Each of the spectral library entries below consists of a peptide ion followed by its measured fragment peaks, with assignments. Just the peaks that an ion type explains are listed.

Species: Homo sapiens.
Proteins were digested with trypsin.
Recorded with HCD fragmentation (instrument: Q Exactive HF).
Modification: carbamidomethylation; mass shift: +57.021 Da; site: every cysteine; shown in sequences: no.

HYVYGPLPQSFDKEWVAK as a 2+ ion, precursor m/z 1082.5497
<pre>
(101.071 1504) "Q immonium"
(110.072 3839) "H immonium"
(147.113 1027) "y1"
(218.149 1280) "y2"
(273.135 4503) "a2"
(301.130 10000) "b2"
(382.188 4446) "b3-H2O"
(400.198 5311) "b3"
(503.298 1425) "y4"
(563.263 2767) "b4"
(620.283 2331) "b5"
(760.431 1443) "y6"
(764.401 2369) "y13-NH3 2+"
(802.423 1672) "a7"
(830.423 4177) "b7"
(831.411 1742) "b14 2+"
(932.481 1289) "y16 2+"
(1073.540 2251) "prec-H2O 2+"
(1334.689 4540) "y11"
(1404.660 1282) "b12"
(1544.825 2715) "y13"
(1601.832 3533) "y14"
(1764.905 3419) "y15"
(1863.969 2568) "y16"
</pre>
P(correct): 99%

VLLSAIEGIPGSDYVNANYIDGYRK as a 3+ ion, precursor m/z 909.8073
<pre>
(129.103 980) "y1-H2O"
(136.076 875) "Y immonium"
(143.118 1072) "int GI-CO"
(147.112 926) "y1"
(157.133 831) "int AI-CO"
(171.112 802) "int GI"
(185.129 1082) "int AI"
(185.165 3596) "a2"
(199.180 696) "int LL-CO"
(201.124 1070) "int LS"
(213.160 4629) "b2"
(227.175 640) "int LL"
(229.119 657) "int ID"
(300.156 796) "int IEG"
(326.244 975) "b3"
(357.141 1420) "int PGSD"
(385.244 1592) "int LLSA"
(484.312 1882) "b5"
(523.300 2488) "y4"
(638.330 667) "y5"
(783.459 596) "b8"
(907.446 952) "y16-H2O 2+"
(907.931 1603) "y16-NH3 2+"
(916.435 10000) "y16 2+"
(1001.479 1089) "y18 2+"
(1057.495 934) "y19-NH3 2+"
(1065.999 781) "y19 2+"
(1066.510 1523) "y19 2+ M+1"
(1099.546 684) "y9"
(1122.562 597) "y20 2+"
(1213.588 1759) "y10"
(1312.661 1000) "y11"
(1475.733 595) "y12"
(1590.738 550) "y13"
(1831.875 2676) "y16"
</pre>
P(correct): 99%

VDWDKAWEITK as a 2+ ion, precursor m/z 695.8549
<pre>
(129.103 10000) "y1-H2O"
(130.087 3908) "y1-NH3"
(147.113 7743) "y1"
(159.092 8503) "W immonium"
(187.108 1886) "a2"
(215.103 2133) "b2"
(248.161 5128) "y2"
(361.246 1894) "y3"
(472.279 3006) "y4-H2O"
(588.808 4186) "y9 2+"
(646.320 4069) "y10 2+"
(676.370 2053) "y5"
(747.407 3776) "y6"
(875.499 2593) "y7"
(990.532 3678) "y8"
(1030.457 2016) "b8"
(1176.606 1753) "y9"
</pre>
P(correct): 99%

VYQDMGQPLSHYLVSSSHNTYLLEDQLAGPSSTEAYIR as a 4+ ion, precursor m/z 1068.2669
<pre>
(101.071 1149) "Q immonium"
(136.075 1384) "Y immonium"
(157.098 539) "int PS-CO"
(175.119 1155) "y1"
(185.092 479) "int PS"
(235.144 1664) "a2"
(243.133 662) "int LE"
(244.094 1506) "int QD"
(263.138 947) "b2"
(288.202 529) "y2"
(358.157 432) "int LED"
(373.134 571) "int EDQ"
(391.195 632) "b3"
(451.263 458) "y3"
(486.218 700) "int LEDQ"
(512.258 3281) "y9 2+"
(522.302 1138) "y4"
(540.767 1237) "y10 2+"
(637.261 421) "b5"
(651.344 753) "y5"
(752.391 1260) "y6"
(822.340 677) "b7"
(839.427 1787) "y7"
(926.454 1652) "y8"
(1023.509 7334) "y9"
(1080.531 10000) "y10"
(1151.568 6133) "y11"
(1204.545 1276) "b21 2+"
(1252.562 714) "b22-NH3 2+"
(1261.079 2520) "b22 2+"
(1264.635 1044) "y12"
(1308.625 667) "b23-H2O 2+"
(1317.625 1934) "b23 2+"
(1382.137 665) "b24 2+"
(1439.672 1368) "b25 2+"
(1495.174 453) "b26-NH3 2+"
(1503.690 1683) "b26 2+"
</pre>
P(correct): 99%